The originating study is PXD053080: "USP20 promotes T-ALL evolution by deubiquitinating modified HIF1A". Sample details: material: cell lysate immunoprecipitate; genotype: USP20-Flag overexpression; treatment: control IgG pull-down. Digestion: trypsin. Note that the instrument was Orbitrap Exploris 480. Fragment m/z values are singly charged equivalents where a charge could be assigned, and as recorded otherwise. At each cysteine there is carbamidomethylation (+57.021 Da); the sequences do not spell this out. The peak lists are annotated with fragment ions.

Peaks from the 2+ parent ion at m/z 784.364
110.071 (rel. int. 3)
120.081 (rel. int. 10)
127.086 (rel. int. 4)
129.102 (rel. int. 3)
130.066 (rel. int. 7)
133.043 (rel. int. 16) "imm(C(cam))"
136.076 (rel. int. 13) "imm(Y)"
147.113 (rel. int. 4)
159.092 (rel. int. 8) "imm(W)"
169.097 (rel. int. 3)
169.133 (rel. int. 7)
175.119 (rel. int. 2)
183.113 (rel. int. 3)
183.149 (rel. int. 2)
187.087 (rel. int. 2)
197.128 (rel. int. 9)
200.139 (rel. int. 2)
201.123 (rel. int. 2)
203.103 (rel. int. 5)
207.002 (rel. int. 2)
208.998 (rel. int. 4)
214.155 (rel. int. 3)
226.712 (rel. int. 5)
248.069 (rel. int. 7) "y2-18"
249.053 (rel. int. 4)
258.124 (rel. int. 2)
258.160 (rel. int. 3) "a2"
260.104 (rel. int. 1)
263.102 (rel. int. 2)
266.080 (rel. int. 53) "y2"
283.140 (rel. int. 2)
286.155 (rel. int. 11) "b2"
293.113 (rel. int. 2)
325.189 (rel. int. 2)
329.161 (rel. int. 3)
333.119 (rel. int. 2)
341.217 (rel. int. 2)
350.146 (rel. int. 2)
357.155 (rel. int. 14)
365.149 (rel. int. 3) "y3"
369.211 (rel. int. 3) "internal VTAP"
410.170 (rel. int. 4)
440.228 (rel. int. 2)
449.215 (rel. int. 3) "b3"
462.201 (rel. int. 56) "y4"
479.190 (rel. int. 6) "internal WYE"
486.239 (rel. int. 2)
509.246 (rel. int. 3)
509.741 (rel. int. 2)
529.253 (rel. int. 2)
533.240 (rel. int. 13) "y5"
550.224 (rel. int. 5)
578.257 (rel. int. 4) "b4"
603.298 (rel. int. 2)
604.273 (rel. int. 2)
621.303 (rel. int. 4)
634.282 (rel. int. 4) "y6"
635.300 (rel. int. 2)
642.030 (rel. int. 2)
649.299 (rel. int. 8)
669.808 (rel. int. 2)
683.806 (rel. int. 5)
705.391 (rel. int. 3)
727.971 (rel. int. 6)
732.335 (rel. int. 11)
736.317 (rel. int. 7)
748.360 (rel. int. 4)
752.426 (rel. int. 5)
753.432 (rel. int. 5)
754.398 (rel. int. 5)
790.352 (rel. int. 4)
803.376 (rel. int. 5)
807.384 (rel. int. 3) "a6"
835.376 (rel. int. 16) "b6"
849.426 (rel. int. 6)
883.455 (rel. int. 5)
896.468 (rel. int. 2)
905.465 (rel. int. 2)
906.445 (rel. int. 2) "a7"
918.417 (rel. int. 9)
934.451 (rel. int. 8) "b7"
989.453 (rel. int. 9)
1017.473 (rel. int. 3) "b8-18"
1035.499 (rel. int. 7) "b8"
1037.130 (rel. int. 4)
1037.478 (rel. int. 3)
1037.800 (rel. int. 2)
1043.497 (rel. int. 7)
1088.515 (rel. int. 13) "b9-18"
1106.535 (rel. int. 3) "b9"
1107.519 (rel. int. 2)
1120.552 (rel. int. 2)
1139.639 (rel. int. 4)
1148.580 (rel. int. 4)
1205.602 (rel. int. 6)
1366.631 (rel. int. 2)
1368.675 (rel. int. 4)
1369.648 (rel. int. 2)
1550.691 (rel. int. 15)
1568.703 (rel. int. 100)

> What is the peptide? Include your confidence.
1. VWYEWAVTAPVCS (98%)

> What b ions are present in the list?
b2, b3, b4, b6, b7, b8 and b9.

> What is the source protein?
Protein arginine N-methyltransferase 5 (PRMT5, O14744), residues 611 to 623.

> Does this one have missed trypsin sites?
The peptide contains none.